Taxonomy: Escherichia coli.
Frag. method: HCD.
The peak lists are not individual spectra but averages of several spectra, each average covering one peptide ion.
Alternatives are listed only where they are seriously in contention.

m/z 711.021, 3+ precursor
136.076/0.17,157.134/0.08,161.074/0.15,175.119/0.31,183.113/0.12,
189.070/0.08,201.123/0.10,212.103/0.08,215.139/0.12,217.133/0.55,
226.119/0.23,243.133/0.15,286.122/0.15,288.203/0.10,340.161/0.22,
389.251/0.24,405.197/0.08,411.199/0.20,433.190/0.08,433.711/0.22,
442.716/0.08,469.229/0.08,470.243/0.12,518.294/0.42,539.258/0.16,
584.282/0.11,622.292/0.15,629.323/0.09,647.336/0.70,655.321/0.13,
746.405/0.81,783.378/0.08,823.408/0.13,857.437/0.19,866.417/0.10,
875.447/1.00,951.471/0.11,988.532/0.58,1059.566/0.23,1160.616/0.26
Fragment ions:
y(1) +R 175.119
y(2) +I 288.203
y(3) +T 389.251
y(4) +E 518.294
y(5) +E 647.336
y(6) +V 746.405
y(7) +E 875.447
y(8) +I 988.532
y(9) +A 1059.566
y(10) +T 1160.616
b(2) +GM 189.070
b(3) +P 286.122
b(4) +F 433.190
y(5)-H2O 629.323
y(7)-H2O 857.437
a(2) 161.074
a(4) 405.197
int(TI) 215.139
int(PQ) 226.119
int(IE) 243.133
int(PQN) 340.161
int(PQNA) 411.199
int(PFPQ) 470.243
int(PQNAQ) 539.258
int(PFPQN) 584.282
int(PFPQNA) 655.321
First choice: GMPFPQNAQTAIEVEETIR
Probability correct: 99%
Mods: none | Calculated monoisotopic mass: 2130.0416 Da | From protein: Pseudouridine-5'-phosphate glycosidase (psuG, P33025) | Position in protein: 38-56 | Taxon: Escherichia coli | Residues the ladder does not order: G1-M2, P5-Q9